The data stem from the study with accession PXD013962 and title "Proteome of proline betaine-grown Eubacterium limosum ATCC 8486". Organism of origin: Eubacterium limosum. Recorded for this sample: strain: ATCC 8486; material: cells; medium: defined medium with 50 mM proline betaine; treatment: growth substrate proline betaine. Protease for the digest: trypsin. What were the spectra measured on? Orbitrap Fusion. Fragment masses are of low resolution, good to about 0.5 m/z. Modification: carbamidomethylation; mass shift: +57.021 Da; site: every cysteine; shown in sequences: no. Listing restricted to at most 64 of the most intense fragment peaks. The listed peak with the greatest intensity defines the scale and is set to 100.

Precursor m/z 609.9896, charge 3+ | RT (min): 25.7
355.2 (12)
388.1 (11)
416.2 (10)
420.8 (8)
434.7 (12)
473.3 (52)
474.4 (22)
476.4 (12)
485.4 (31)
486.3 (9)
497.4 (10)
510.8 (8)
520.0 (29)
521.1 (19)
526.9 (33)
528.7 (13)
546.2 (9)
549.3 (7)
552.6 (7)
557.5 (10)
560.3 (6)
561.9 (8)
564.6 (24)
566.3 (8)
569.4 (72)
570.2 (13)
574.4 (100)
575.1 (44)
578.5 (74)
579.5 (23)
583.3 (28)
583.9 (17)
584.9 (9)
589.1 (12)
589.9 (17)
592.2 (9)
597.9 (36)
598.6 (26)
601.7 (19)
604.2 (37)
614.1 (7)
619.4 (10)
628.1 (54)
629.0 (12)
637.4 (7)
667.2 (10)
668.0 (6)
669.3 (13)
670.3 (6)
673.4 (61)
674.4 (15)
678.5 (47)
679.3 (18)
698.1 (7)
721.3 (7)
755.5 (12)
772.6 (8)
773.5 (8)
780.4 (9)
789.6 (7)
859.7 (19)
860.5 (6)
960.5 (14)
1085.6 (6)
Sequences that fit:
- YSHVMHITSVVTGQLR (99%)
Modified residues: none | Chemical formula: C80H130N24O23S | Calculated mass: 1826.9461 Da | Precursor mass error: +0.5 ppm | Intensity explained: 60% | Cleavages seen: 9 of 15 | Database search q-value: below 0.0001 | Taxon: Eubacterium limosum
Ion assignments:
mz,ion
388.1,b3
416.2,y3
434.7,b7^2+
473.3,y4
474.4,y4 iso1
476.4,b8-H2O^2+
485.4,b8^2+
520.0,b9-H2O^2+
526.9,y14^3+
569.4,b10-H2O^2+
574.4,y5
578.5,b10^2+
604.2,p-H2O^3+
628.1,b11^2+
669.3,b12-H2O^2+
673.4,y6
674.4,y6 iso1
678.5,b12^2+
698.1,b13-H2O^2+
721.3,y13^2+
755.5,b6 or y7-NH3
772.6,y7
789.6,y14^2+
859.7,y8
860.5,y8 iso1
960.5,y9